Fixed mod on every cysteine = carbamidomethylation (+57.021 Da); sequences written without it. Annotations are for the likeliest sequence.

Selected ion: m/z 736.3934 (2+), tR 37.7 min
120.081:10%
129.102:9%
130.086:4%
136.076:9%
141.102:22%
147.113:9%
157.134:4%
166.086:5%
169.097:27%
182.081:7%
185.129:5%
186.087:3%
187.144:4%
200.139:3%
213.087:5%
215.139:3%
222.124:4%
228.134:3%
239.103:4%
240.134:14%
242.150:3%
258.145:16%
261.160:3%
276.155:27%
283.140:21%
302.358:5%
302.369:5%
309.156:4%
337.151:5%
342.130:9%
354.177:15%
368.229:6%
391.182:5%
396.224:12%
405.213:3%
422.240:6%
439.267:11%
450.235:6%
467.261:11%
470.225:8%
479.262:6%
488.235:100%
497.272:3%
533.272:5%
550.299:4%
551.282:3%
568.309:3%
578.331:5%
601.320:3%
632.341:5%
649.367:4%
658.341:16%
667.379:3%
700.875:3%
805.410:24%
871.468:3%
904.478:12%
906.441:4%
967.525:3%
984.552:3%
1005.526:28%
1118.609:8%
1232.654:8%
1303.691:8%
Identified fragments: 120.081 imm. F; 129.102 y1-H2O; 130.086 y1-NH3; 141.102 a2; 147.113 y1; 169.097 b2; 186.087 AN internal; 187.144 LT-CO internal; 200.139 NL-CO internal; 213.087 PD internal; 215.139 LT internal; 222.124 b3-H2O; 228.134 NL internal; 240.134 b3; 258.145 y2-H2O; 276.155 y2; 283.140 PAN internal; 337.151 b4-NH3; 342.130 PDE internal; 354.177 b4; 391.182 y3; 396.224 PANL internal; 405.213 TVFG internal; 439.267 a5; 450.235 b5-NH3; 467.261 b5; 470.225 y4-H2O; 488.235 y4; 497.272 PANLT internal; 550.299 b6-H2O; 551.282 b6-NH3; 568.309 b6; 601.320 y5; 649.367 b7-H2O; 658.341 y6; 667.379 b7; 700.875 y13(2+); 805.410 y7; 871.468 b9; 904.478 y8; 967.525 b10-NH3; 984.552 b10; 1005.526 y9; 1118.609 y10; 1232.654 y11; 1303.691 y12
Sequence: APANLTVFGLPDEK
Match probability: 50%
Runners-up: APANLTVFGIPDEK (confidence 50%)
These differ only by I and L, which have the same mass.
Measured neutral mass: 1470.772 Da

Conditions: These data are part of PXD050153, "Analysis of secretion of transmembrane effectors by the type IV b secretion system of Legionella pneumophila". The biological material was derived from Legionella pneumophila. The protease here was trypsin. Fragmentation: HCD; instrument: Q Exactive.